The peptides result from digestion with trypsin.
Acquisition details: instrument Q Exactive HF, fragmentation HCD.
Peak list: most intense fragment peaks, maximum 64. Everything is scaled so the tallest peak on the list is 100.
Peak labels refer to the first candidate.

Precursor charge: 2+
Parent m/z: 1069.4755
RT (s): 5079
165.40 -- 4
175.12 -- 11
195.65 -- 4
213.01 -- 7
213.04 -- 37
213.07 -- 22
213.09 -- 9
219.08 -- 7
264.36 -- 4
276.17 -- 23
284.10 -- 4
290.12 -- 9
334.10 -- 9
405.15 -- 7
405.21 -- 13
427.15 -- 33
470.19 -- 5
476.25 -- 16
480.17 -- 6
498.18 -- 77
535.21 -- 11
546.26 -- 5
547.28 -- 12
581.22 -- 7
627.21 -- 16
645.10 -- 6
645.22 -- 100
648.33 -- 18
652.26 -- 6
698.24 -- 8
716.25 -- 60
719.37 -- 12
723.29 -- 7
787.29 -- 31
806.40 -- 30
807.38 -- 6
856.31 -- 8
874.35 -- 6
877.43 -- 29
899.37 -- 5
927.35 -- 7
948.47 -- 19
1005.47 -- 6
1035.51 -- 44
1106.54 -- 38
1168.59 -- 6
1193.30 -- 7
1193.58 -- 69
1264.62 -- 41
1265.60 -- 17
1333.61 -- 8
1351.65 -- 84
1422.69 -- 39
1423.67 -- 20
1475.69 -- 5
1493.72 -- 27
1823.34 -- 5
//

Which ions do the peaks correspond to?
ion	m/z
y1	175.12
y2	276.17
y3	405.21
y4	476.25
y5	547.28
y6	648.33
y7	719.37
y8	806.40
y9	877.43
y10	948.47
y11	1035.51
y12	1106.54
y13	1193.58
y14	1264.62
y15	1351.65
y16	1422.69
y17	1493.72
b4	427.15
b5	498.18
b6	645.22
b7	716.25
b8	787.29
y17-18	1475.69
b5-18	480.17
b6-18	627.21
b7-64	652.26
b7-18	698.24
b9-18	856.31
b10-18	927.35
a2	213.09
int AM(+15.99)	219.08
int AM(+15.99)A	290.12
int DAM(+15.99)	334.10

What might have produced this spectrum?
(-17.03)-QEADAM(+15.99)AASASASAASATAAETR, high, 99%

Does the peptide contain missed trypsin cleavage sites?
None.

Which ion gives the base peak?
m/z 645.22 is labelled b6, which refers to the first 6 residues (QEADAM), charge 1+.

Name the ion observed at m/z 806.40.
m/z 806.40 is due to y8, that is, the last 8 residues (SATAAETR), charge 1+.